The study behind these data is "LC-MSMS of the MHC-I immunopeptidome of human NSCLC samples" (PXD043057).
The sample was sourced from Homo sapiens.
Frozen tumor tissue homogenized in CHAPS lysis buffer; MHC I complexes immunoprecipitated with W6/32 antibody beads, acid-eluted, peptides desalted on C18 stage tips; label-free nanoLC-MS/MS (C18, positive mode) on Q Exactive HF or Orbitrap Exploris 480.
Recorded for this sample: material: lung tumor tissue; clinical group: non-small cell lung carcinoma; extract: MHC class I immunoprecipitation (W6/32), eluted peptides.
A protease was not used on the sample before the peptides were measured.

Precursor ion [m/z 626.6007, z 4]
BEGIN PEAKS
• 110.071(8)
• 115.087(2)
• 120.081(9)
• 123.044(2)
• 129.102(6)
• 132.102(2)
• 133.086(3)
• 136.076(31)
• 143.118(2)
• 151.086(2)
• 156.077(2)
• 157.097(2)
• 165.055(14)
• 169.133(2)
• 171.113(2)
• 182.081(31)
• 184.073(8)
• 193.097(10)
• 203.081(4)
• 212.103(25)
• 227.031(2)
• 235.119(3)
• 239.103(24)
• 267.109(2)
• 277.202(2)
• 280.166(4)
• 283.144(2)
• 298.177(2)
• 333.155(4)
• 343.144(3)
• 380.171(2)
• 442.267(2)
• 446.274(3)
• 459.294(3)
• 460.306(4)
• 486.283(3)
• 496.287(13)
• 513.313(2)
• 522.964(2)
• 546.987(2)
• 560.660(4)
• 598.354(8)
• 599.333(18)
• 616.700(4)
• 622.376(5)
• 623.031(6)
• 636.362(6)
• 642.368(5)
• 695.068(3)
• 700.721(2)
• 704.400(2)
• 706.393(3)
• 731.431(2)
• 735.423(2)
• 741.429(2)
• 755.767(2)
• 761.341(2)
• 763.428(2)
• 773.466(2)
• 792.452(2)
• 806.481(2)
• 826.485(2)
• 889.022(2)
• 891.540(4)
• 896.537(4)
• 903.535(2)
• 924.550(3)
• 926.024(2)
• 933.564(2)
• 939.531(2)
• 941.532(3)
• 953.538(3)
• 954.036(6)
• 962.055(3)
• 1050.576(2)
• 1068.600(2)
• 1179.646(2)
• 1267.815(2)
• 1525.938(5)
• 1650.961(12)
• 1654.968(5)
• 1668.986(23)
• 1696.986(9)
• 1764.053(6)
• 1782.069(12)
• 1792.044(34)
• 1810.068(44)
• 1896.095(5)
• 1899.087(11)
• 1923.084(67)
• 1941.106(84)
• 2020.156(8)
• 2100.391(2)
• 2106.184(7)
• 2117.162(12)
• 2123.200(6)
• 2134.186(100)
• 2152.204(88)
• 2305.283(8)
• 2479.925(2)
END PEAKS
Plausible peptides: {"GIDNRVRRRFKGQILMPNIGY": "90%"}
Mods: none
Elemental formula: C110H183N37O28S
Error: -0.7 ppm
Matched intensity: 66%
Bond coverage: 8 of 20
Protein match: Large ribosomal subunit protein eL32 (RPL32, P62910)
Protein's organism: Homo sapiens
Precursor neutral mass: 2502.374 Da
Order taken from the database: G1-I2, D3-Q13, P17-N18
Fragment matches: 120.081 (immonium F); 136.076 (immonium Y); 143.118 (a(2)); 171.113 (b(2)); 182.081 (y(1)); 212.103 (PN internal); 239.103 (y(2)); 343.144 (MPN internal); 755.767 (b(19) 3+); 792.452 (b(13) 2+); 896.537 (b(15)-H2O 2+); 962.055 (b(16)-H2O 2+); 1668.986 (a(14)); 1696.986 (b(14)); 1782.069 (a(15)); 1792.044 (b(15)-H2O); 1810.068 (b(15)); 1923.084 (b(16)-H2O); 1941.106 (b(16)); 2020.156 (b(17)-H2O); 2134.186 (b(18)-H2O); 2152.204 (b(18)); 2305.283 (b(20)-NH3)